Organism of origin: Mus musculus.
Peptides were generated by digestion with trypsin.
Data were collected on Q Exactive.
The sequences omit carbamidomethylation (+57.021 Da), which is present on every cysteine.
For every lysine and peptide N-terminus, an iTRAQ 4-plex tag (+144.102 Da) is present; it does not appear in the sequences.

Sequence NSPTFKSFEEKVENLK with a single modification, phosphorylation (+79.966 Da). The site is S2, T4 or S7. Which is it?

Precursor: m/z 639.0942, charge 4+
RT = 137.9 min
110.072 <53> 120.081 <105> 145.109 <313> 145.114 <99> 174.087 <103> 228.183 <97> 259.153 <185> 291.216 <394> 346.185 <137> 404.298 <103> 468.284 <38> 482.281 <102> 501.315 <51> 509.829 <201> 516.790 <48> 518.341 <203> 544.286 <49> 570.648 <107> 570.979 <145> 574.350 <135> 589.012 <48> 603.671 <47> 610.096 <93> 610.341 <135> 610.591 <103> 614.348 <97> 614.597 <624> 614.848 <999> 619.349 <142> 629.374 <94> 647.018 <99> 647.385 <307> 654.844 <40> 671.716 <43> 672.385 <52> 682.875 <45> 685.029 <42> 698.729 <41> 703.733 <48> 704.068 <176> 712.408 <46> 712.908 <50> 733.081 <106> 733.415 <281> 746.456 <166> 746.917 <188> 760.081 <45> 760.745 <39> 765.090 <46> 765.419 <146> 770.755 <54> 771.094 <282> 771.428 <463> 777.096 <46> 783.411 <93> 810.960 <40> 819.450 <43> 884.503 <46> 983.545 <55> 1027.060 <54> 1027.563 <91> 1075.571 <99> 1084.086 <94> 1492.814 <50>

The modification is assigned to S7: NSPTFKS(+79.97)FEEKVENLK. The evidence from b6^2 at 482.281 and b4 at 544.286 fits S7 and not T4. A fit to b2 at 346.185, b6^2 at 482.281 and b4 at 544.286 is obtained with S7 and not with S2.

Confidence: 0.99
Explained peaks: 120.081 imm F, 145.109 intact tag, 259.153 b1, 291.216 y1, 346.185 b2, 404.298 y2, 482.281 b6^2, 501.315 y3-17, 509.829 y6^2, 516.790 b7-98^2, 518.341 y3, 544.286 b4, 574.350 y7^2, 614.597 prec-98^4, 614.848 prec-98^4 isotope, 629.374 y4-18, 647.385 y4, 654.844 b9-98^2, 712.408 y9^2, 712.908 y9^2 isotope, 746.456 y5, 746.917 y10-98^2, 1492.814 y10-98